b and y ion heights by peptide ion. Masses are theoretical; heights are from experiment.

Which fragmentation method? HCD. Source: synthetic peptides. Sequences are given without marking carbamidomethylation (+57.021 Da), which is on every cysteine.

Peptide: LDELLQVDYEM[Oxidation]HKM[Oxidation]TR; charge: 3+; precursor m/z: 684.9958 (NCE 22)
229.118: 27 <b2>
358.161: 33 <b3>
471.245: 32 <b4>
564.252: 8 <y8++>
584.329: 20 <b5>
621.766: 27 <y9++>
671.300: 41 <y10++>
712.388: 7 <b6>
735.329: 97 <y11++>
791.871: 100 <y12++>
811.456: 6 <b7>
848.413: 39 <y13++>
912.935: 54 <y14++>
970.448: 28 <y15++>

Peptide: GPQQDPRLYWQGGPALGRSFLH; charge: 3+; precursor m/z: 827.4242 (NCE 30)
155.081: 9 <b2>
156.077: 62 <y1>
269.161: 6 <y2>
283.140: 11 <b3>
411.199: 7 <b4>
499.283: 22 <y9++>
526.226: 24 <b5>
527.793: 11 <y10++>
556.304: 18 <y11++>
620.333: 5 <y12++>
621.307: 6 <b10++>
685.336: 8 <b11++>
713.373: 5 <y13++>
716.384: 19 <y6>
742.357: 6 <b13++>
826.402: 4 <b15++>
829.468: 12 <y7>
892.464: 6 <b8>
900.505: 18 <y8>
978.024: 100 <y17++>
997.558: 19 <y9>
1035.537: 5 <y18++>
1054.579: 6 <y10>
1055.527: 16 <b9>
1099.566: 13 <y19++>
1106.556: 11 <b20++>
1111.601: 34 <y11>
1163.098: 35 <b21++>
1163.596: 49 <y20++>
1239.659: 6 <y12>
1241.606: 9 <b10>
1369.665: 4 <b11>
1426.686: 6 <b12>
1483.708: 8 <b13>

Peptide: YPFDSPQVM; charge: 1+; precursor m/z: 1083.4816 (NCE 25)
150.058: 2 <y1>
261.123: 8 <b2>
377.185: 4 <y3>
408.192: 5 <b3>
474.238: 98 <y4>
523.219: 21 <b4>
561.270: 26 <y5>
610.251: 61 <b5>
676.297: 3 <y6>
707.304: 3 <b6>
823.365: 4 <y7>
835.362: 37 <b7>
920.418: 24 <y8>
934.430: 100 <b8>

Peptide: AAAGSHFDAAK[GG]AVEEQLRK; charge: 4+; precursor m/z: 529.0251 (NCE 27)
143.081: 16 <b2>
401.725: 1 <y6++>
451.259: 2 <y7++>
486.777: 3 <y8++>
571.273: 2 <b11++>
585.976: 4 <y14+++>
607.846: 3 <y9++>
614.987: 4 <y15+++>
633.994: 20 <y16+++>
643.365: 2 <y10++>
657.673: 100 <y17+++>
673.399: 3 <y5>
678.883: 2 <y11++>
681.352: 30 <y18+++>
736.397: 4 <y12++>
757.326: 3 <b8>
802.442: 7 <y6>
809.931: 6 <y13++>
878.460: 2 <y14++>
901.510: 4 <y7>
972.547: 2 <y8>

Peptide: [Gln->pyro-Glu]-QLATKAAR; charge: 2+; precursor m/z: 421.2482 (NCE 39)
175.119: 49 <y1>
223.148: 11 <y4++>
225.123: 8 <b2>
246.156: 20 <y2>
273.672: 13 <y5++>
296.160: 6 <b3>
309.190: 10 <y6++>
317.193: 100 <y3>
397.208: 3 <b4>
445.288: 62 <y4>
546.336: 43 <y5>
596.340: 1 <b6>
617.373: 30 <y6>